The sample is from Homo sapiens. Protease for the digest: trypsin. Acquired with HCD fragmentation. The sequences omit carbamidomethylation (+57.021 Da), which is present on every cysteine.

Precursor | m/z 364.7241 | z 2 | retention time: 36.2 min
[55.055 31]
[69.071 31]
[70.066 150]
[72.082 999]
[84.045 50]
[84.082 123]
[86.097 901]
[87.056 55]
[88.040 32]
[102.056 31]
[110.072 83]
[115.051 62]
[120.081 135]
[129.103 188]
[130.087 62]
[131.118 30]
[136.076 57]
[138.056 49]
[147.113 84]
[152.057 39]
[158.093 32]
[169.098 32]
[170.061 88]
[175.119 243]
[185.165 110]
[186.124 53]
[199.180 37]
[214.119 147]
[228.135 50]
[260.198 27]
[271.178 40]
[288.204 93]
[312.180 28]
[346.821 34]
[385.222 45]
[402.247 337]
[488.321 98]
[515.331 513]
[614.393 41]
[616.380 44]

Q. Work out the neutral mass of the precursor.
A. 727.434 Da, calculated as (m/z − 1.00728) × 2.

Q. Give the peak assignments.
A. y1 at 175.119, y2 at 288.204, y3 at 402.247, y4 at 515.331, b2 at 115.051, b3 at 214.119, y1-NH3 at 158.093, y2-NH3 at 271.178, y3-NH3 at 385.222, a2 at 87.056, a3 at 186.124, internal IN at 228.135, immonium V at 72.082, immonium L/I at 86.097

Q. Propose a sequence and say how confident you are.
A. GGVINLR
How sure: 0.95

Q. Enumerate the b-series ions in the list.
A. b2 and b3.

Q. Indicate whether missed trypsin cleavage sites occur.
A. Missed sites: 0.

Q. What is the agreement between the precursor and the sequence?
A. Error -0.6 ppm vs. calculated m/z 364.7243.

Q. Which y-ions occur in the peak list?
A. y1, y2, y3 and y4.